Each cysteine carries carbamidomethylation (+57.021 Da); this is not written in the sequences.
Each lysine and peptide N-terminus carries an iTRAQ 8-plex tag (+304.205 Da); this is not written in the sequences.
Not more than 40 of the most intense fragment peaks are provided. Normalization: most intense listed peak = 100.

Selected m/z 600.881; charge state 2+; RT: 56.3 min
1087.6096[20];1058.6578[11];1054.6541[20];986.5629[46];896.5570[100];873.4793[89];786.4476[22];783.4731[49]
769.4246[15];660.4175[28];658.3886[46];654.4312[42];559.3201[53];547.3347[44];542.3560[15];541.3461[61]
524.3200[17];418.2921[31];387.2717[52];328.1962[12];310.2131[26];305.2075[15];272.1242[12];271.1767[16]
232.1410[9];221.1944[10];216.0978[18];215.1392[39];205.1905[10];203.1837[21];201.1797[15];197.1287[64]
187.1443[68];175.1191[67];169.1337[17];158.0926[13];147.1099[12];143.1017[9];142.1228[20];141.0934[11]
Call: IEIPVIGR
Confidence in the match: 0.98
Modifications: only the fixed ones | Elemental formula: C48[13C]7H97N14[15N]O14 | Theoretical neutral mass: 1199.7545 Da | Matched intensity: 33% | Backbone bonds with an ion: 5 of 7
Ions assigned: 158.09 (y_1-NH3); 175.12 (y_1); 232.14 (y_2); 271.18 (y_5(2+)); 310.21 (int(IPV)); 328.20 (y_3-NH3); 418.29 (b_1); 524.32 (y_5-NH3); 541.35 (y_5); 547.33 (b_2); 654.43 (y_6); 660.42 (b_3); 783.47 (y_7)

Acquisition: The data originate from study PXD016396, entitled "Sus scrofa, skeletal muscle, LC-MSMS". Sample: Sus scrofa domesticus. Recorded for this sample: run type: fraction series; strain: Duroc x Landrace x Large White crossbred; material: longissimus dorsi skeletal muscle; multiplexed diets: control (1.31% lysine), lysine deficiency (0.83% lysine), lysine rescue, pooled reference; fraction: 8. The proteins were cleaved with trypsin. Instrument and fragmentation method: Orbitrap Fusion, HCD.